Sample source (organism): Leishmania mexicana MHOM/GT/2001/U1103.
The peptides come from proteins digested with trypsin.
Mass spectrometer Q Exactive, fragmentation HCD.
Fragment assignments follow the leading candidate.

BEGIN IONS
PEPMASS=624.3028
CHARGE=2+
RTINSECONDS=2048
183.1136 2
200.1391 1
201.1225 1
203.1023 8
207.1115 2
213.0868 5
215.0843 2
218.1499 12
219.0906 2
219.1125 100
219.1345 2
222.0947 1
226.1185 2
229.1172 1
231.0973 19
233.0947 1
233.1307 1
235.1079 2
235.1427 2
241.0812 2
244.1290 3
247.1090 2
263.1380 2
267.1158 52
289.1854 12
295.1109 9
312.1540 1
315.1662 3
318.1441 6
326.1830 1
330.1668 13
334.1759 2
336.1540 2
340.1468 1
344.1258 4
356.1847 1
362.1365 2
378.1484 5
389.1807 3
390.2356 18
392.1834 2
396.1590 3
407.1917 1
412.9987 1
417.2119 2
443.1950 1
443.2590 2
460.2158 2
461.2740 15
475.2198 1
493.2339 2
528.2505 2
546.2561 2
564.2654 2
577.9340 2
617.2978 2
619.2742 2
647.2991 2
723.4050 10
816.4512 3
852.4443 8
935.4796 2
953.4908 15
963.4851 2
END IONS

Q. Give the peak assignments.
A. {"218.1499": "y_2 +AK", "289.1854": "y_3 +A", "390.2356": "y_4 +T", "461.2740": "y_5 +A", "723.4050": "y_7 +VY", "852.4443": "y_8 +E", "953.4908": "y_9 +T", "295.1109": "b_2 +YM", "396.1590": "b_3 +T", "200.1391": "y_2-18", "201.1225": "y_2-17", "443.2590": "y_5-18", "935.4796": "y_9-18", "378.1484": "b_3-18", "267.1158": "a_2", "203.1023": "int TE-28", "207.1115": "int YA-28", "213.0868": "int TE-18", "215.0843": "int MT-18", "226.1185": "int ATA-18", "229.1172": "int EV", "231.0973": "int TE", "233.0947": "int MT", "235.1079": "int YA", "235.1427": "int VY-28", "244.1290": "int ATA", "263.1380": "int VY", "312.1540": "int TEV-18", "315.1662": "int ATAA", "318.1441": "int YAT-18", "330.1668": "int TEV", "334.1759": "int VYA", "336.1540": "int YAT", "344.1258": "int MTE-18", "362.1365": "int MTE", "392.1834": "int EVY", "407.1917": "int YATA"}

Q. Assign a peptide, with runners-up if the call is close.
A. YMTEVYATAAK
Reliability: 0.99

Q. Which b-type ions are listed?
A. b2 and b3.